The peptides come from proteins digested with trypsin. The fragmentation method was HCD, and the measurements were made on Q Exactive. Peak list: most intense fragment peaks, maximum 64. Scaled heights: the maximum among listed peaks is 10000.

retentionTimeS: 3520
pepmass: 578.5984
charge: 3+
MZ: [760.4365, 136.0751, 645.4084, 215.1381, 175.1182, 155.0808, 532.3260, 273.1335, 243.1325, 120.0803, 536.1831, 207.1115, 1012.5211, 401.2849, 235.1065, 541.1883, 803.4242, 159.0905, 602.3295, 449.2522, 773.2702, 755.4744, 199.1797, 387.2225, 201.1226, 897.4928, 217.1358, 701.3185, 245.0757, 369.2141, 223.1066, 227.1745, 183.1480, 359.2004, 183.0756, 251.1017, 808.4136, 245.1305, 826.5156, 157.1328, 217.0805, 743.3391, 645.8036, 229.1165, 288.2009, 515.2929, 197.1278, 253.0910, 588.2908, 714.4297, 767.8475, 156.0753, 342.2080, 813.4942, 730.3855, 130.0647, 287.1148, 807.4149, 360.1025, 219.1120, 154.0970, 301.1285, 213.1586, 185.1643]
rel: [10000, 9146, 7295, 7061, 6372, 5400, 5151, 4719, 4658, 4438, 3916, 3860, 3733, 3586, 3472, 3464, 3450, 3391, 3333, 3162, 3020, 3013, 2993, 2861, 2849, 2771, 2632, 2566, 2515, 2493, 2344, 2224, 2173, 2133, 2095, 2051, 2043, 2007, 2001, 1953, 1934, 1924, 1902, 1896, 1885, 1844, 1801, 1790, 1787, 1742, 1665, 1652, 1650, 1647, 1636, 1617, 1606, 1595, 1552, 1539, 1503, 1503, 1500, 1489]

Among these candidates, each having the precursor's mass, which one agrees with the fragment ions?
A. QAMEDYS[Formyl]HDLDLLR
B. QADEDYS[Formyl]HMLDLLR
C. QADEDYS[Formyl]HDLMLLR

Result: C, QADEDYS[Formyl]HDLMLLR. Matched b and y ions per candidate: 4 for A, 10 for B and 12 for C.

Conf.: 0.90
Fragment matches: 136.0751 is Imm-Y, 175.1182 is y1, 183.0756 is b2-NH3, 288.2009 is y2, 360.1025 is int(DED), 401.2849 is y3, 449.2522 is y7 2+, 515.2929 is y4-NH3, 532.3260 is y4, 536.1831 is b9-H2O 2+, 541.1883 is b5-H2O, 588.2908 is y9 2+, 645.4084 is y5, 645.8036 is y10 2+, 701.3185 is y11-H2O 2+, 760.4365 is y6, 767.8475 is y12 2+, 897.4928 is y7, 1012.5211 is y8